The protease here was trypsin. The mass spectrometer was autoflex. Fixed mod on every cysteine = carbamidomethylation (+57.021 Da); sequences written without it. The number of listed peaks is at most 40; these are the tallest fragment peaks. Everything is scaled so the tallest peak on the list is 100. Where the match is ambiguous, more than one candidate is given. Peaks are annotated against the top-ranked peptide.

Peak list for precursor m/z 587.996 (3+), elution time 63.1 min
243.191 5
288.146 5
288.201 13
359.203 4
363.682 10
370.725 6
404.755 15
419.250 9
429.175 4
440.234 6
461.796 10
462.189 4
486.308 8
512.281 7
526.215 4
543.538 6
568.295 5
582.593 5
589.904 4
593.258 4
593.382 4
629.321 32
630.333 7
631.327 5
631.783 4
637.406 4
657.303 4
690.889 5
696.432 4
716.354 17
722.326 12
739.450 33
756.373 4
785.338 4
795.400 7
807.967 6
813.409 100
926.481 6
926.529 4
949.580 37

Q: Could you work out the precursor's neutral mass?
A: Result 1760.966 Da; calc: (m/z − 1.00728) × 3.

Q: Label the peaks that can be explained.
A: y2 at 288.201, y5 at 629.321, y6 at 716.354, y7 at 813.409, y8 at 926.481, y9²⁺ at 512.281, y15²⁺ at 807.967, b4 at 486.308, b7 at 739.450, b9 at 949.580, y7-H2O at 795.400, y12-NH3²⁺ at 630.333, internal PSPED at 526.215

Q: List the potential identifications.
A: FPLKPGVPLPSPEDLR
Probability: 0.99

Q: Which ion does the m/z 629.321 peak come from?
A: At m/z 629.321: y5, corresponding to the last 5 residues (PEDLR), charge 1+.

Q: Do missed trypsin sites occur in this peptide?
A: Zero missed sites.

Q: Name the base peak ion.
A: The ion observed at m/z 813.409 is y7. It represents the last 7 residues (PSPEDLR), charge 1+.

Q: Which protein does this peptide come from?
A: 1-phosphatidylinositol 4,5-bisphosphate phosphodiesterase beta-2 (PLCB2, Q00722), residues 440 to 455.